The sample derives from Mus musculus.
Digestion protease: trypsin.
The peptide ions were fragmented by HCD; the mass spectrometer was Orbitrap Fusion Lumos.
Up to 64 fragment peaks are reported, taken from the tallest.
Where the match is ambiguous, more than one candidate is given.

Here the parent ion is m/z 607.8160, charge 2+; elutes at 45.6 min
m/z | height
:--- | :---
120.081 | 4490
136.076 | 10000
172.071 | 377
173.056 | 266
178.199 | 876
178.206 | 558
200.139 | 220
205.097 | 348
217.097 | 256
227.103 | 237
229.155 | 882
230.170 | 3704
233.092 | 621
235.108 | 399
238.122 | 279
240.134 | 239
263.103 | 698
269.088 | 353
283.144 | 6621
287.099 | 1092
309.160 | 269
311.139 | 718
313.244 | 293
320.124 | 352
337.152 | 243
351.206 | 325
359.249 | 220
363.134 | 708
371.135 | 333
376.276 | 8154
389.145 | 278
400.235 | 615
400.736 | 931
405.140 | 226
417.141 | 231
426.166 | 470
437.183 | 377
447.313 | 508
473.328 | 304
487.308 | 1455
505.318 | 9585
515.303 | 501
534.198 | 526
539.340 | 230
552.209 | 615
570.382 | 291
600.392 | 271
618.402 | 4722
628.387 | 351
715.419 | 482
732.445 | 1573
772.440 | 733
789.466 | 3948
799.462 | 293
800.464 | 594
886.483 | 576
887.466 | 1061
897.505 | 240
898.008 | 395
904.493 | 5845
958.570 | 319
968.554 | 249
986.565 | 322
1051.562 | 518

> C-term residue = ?
That is lysine (K).

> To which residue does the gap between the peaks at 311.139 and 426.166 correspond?
Observed 115.027, residue mass 115.027, matched to aspartate (D).

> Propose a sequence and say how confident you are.
YFDGNLEK(tmt) [0.99]

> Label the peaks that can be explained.
376.276 -> y(1), 505.318 -> y(2), 618.402 -> y(3), 732.445 -> y(4), 789.466 -> y(5), 904.493 -> y(6), 1051.562 -> y(7), 311.139 -> b(2), 426.166 -> b(3), 359.249 -> y(1)-NH3, 487.308 -> y(2)-H2O, 600.392 -> y(3)-H2O, 715.419 -> y(4)-NH3, 772.440 -> y(5)-NH3, 886.483 -> y(6)-H2O, 887.466 -> y(6)-NH3, 283.144 -> a(2), 172.071 -> int. GN, 173.056 -> int. DG, 235.108 -> int. FD-CO, 263.103 -> int. FD, 287.099 -> int. DGN, 320.124 -> int. FDG, 120.081 -> immonium F, 136.076 -> immonium Y, 230.170 -> cleaved tag

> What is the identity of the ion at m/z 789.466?
That's y(5) at m/z 789.466, in other words the last 5 residues (GNLEK), charge 1+.

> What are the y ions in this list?
y1, y2, y3, y4, y5, y6 and y7.

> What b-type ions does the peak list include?
b2 and b3.

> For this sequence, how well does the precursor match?
The m/z should be 607.8164 in theory, so the error is -0.6 ppm.